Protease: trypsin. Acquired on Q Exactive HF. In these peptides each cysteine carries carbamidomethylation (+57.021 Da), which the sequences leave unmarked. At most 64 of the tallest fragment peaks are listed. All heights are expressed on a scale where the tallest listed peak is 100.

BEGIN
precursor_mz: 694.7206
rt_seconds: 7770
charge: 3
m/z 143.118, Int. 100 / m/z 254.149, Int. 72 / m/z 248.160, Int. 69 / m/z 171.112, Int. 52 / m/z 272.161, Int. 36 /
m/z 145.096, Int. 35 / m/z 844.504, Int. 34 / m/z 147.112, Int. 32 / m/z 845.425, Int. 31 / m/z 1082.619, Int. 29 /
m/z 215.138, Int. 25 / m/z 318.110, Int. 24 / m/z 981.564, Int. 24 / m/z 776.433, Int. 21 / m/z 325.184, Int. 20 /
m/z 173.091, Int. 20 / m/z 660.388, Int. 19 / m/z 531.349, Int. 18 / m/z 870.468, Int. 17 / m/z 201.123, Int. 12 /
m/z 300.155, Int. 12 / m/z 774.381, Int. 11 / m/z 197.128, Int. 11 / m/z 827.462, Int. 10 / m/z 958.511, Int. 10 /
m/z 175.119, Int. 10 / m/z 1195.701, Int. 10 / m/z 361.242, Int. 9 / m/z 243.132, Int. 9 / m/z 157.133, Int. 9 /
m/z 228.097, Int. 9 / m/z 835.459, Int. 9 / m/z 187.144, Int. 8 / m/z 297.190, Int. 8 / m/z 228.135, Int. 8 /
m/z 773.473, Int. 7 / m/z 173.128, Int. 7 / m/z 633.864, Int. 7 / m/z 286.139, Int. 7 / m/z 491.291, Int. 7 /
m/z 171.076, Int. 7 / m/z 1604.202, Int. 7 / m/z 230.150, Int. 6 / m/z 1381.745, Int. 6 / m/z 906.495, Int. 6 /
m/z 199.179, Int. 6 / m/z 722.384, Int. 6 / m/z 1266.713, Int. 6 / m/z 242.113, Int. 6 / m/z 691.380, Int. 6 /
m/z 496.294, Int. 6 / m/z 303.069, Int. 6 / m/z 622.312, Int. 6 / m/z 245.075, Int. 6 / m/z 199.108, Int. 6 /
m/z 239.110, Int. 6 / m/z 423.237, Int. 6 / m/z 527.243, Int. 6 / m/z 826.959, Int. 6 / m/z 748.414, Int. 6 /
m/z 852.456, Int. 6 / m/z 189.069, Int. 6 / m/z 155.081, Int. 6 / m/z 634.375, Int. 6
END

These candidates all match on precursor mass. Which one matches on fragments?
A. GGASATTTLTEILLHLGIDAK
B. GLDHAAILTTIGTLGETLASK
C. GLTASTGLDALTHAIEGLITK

C.

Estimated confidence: 99%
Identified fragments: a2 = 143.118 | int TA-CO = 145.096 | y1 = 147.112 | int TA-H2O = 155.081 | b2 = 171.112 | int TA = 173.091 | int LT-CO = 187.144 | int LT-H2O = 197.128 | int LT = 215.138 | y2-H2O = 230.150 | int TH = 239.110 | int IE = 243.132 | y2 = 248.160 | b3-H2O = 254.149 | b3 = 272.161 | int GLD = 286.139 | int LDA = 300.155 | b4-H2O = 325.184 | y3 = 361.242 | y9++ = 491.291 | y5 = 531.349 | y12++ = 633.864 | y6 = 660.388 | y13++ = 691.380 | y7 = 773.473 | y15++ = 776.433 | y16++ = 826.959 | y16++ iso1 = 827.462 | y8 = 844.504 | b18-H2O++ = 852.456 | y17++ = 870.468 | y9 = 981.564 | y10 = 1082.619 | y11 = 1195.701 | y12 = 1266.713 | y13 = 1381.745